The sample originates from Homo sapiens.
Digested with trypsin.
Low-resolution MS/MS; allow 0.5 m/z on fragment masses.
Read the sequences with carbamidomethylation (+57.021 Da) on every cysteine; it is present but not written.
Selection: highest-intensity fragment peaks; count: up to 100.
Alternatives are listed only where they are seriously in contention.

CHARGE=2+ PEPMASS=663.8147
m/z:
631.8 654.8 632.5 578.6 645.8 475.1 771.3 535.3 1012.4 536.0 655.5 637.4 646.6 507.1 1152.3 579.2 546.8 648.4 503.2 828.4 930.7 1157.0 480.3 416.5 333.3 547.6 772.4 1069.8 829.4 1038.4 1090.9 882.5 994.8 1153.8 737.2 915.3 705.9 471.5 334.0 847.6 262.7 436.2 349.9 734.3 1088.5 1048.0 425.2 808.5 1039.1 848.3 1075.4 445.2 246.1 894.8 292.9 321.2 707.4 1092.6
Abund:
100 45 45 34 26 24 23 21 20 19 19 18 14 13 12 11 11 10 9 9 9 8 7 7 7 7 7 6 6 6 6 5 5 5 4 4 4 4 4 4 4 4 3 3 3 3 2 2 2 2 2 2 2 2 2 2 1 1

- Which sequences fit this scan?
  1. GLSGPSGPGHM(ox)ASR (99%)

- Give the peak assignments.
  333.3: y3; 471.5: a6; 480.3: y4; 507.1: y10^2; 535.3: y11^2; 578.6: y12^2; 654.8: p-H2O^2; 771.3: y7; 772.4: y7 M+1; 828.4: y8; 847.6: b10; 915.3: y9; 1012.4: y10

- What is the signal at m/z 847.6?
  At m/z 847.6: b10, corresponding to the first 10 residues (GLSGPSGPGH), charge 1+.

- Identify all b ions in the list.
  b10.

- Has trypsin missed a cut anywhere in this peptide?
  Missed cleavages: none.